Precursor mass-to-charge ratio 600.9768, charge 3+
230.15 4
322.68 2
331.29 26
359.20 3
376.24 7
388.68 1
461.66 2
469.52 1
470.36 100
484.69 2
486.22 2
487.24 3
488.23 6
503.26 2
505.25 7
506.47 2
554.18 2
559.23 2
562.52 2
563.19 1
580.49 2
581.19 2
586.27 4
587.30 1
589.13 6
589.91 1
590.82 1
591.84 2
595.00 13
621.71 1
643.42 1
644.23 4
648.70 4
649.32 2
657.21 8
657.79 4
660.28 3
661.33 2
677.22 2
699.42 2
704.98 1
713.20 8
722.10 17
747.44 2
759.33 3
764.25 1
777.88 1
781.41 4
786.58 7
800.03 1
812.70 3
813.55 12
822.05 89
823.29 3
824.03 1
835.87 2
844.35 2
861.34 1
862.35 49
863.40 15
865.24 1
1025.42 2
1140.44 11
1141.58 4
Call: (tmt)-EEATSDYDREK(tmt) - 0.99
PTMs: a TMT 6/10/11-plex tag on the N-terminus and a TMT 6/10/11-plex tag on K11 | Share of listed intensity explained: 56% | Bond coverage: 10 of 10 | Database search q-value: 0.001 | Source protein: Chaperonin GroEL (groEL, P0A6F7) | Residues: 354-364 | Protein's organism: Escherichia coli | Observed mass: 1799.909 Da | Termini: one end was not made by the enzyme | Stretches of unproven order: none
Peak labels:
331.29: y3²⁺ or a1
376.24: y1
470.36: y5²⁺
487.24: y2-H2O
505.25: y2
559.23: b3
595.00: precursor-H2O³⁺
657.21: y9²⁺
660.28: b4
722.10: y10²⁺
747.44: b5
759.33: y4-NH3
844.35: b6-H2O
862.35: b6
863.40: b6 isotope
1025.42: b7
1140.44: b8

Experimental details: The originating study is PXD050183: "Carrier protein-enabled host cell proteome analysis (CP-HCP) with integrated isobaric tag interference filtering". The biological source of the sample is Escherichia coli. The proteins underwent trypsin digestion. Peptides were fragmented with CID and the spectra were recorded on Orbitrap Fusion. MS2 resolution: low (0.5 m/z tolerance).